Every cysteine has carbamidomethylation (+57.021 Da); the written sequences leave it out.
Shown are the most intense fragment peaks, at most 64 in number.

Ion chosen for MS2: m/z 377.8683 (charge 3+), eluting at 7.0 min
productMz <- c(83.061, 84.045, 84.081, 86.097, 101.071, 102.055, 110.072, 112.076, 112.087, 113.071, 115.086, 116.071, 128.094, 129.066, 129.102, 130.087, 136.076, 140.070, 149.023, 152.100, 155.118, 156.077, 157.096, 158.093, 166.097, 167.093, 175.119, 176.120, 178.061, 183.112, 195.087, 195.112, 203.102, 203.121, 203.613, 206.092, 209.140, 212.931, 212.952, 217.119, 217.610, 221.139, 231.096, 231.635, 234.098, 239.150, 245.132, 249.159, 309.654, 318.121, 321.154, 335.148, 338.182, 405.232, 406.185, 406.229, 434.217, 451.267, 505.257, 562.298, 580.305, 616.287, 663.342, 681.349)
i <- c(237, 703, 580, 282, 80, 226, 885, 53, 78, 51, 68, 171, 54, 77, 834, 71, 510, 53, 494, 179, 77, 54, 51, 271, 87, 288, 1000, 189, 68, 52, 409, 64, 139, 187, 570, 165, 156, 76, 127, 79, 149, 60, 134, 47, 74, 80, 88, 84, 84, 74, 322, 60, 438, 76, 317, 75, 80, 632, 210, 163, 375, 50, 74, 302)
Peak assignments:
84.045  imm. E-H2O
84.081  imm. K-NH3
86.097  imm. L/I
101.071  a1
102.055  imm. E
110.072  imm. H
112.087  imm. R-NH3
136.076  imm. Y
158.093  y1-NH3
167.093  int. GH-CO
175.119  y1
195.087  int. GH
203.102  int. TE-CO
217.119  b4-H2O^2
217.610  b4-NH3^2
231.096  int. TE
239.150  b2-H2O
321.154  y2-NH3
338.182  y2
434.217  b4-NH3
451.267  y3
562.298  y4-H2O
580.305  y4
663.342  y5-H2O
681.349  y5
Call: QKGHTEIYR
Assignment confidence: more likely than not
Other possibilities: QKGHTELYR - less likely
Observed mass: 1130.583 Da

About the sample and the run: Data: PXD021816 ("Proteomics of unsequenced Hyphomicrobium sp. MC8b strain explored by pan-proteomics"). The material is from Hyphomicrobium sp. MC8b. Conditions of this sample: strain: MC8b; material: cells; medium: mineral minimal medium; time: exponential phase; genome: PRJEB40967. Digested with trypsin. The experiment used Q Exactive HF as its mass spectrometer.